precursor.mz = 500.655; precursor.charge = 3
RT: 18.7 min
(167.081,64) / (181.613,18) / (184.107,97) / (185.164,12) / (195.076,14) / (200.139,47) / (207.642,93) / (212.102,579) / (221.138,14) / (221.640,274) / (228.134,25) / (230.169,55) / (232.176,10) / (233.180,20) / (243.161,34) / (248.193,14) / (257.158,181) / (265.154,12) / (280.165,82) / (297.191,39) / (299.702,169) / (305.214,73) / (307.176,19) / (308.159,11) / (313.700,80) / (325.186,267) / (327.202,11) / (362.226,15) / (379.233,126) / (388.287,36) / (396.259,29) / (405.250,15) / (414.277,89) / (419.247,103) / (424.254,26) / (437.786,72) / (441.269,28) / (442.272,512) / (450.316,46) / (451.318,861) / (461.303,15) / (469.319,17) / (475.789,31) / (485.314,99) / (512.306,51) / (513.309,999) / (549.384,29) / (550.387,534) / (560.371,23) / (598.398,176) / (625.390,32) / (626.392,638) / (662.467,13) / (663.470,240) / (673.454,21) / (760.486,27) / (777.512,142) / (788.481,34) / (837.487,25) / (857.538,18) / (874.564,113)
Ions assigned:
ion	m/z
y1 +K(tmtpro)	451.318
y2 +V	550.387
y3 +L	663.470
y4 +N	777.512
y5 +P	874.564
y5^2+	437.786
b1 +(tmtpro)-H	442.272
b1^2+	221.640
b2 +A	513.309
b2^2+	257.158
b3 +I	626.392
b3^2+	313.700
b4^2+ +P	362.226
b5 +N	837.487
b5^2+	419.247
b6^2+ +L	475.789
y4-NH3	760.486
y5-NH3	857.538
a1	414.277
a2	485.314
a3	598.398
int. PN-CO	184.107
int. NL-CO	200.139
int. PN	212.102
int. NL	228.134
int. IPN	325.186
int. NLV	327.202
int. PNLV	424.254
cleaved tag	305.214
Call: (tmtpro)-HAIPNLVK(tmtpro) (99%)
Molecular formula: C57[13C]14H120N14[15N]4O16 | Calculated mass: 1498.9481 Da | Explained intensity: 84% | From protein: Catenin delta-1 (CTNND1, O60716) | Organism: Homo sapiens | Measured neutral mass: 1498.943 Da | Residues whose order the peaks leave open: none

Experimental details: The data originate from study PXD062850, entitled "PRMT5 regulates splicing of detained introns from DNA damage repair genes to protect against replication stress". This one is from Homo sapiens. Experimental condition: material: Merkel cell carcinoma cells. Cleavage enzyme: trypsin. The instrument was Orbitrap Eclipse, and the fragmentation method was HCD.